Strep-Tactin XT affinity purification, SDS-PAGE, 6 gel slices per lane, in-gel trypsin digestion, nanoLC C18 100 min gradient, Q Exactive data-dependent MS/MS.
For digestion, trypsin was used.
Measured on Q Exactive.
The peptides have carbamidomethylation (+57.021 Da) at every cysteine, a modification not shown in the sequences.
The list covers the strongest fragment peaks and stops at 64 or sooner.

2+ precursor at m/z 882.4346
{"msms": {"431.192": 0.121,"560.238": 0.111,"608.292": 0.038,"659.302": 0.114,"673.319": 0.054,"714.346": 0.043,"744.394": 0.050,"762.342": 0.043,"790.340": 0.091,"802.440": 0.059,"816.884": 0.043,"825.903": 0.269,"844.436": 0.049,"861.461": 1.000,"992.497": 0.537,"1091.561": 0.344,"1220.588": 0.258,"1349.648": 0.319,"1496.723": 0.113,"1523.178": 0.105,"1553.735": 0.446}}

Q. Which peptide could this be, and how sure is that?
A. IPGFEEVMPGLNFGTR
Confidence in the match: highly likely, 90%

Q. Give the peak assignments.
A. int. PGFE 431.192, int. PGFEE 560.238, int. PGFEEV 659.302, b6 673.319, y15-H2O(2+) 816.884, y15(2+) 825.903, y8-NH3 844.436, y8 861.461, y9 992.497, y10 1091.561, y11 1220.588, y12 1349.648, y13 1496.723, y14 1553.735

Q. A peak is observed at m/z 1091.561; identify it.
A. Peak m/z 1091.561 -> y10: the last 10 residues (VMPGLNFGTR), charge 1+.

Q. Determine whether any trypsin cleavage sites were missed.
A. The peptide contains none.

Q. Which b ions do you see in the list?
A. b6.

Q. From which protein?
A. F14M2.10 protein (F14M2.10, Q9LQ30), residues 242 to 257 (other genes whose proteins hold it: 5).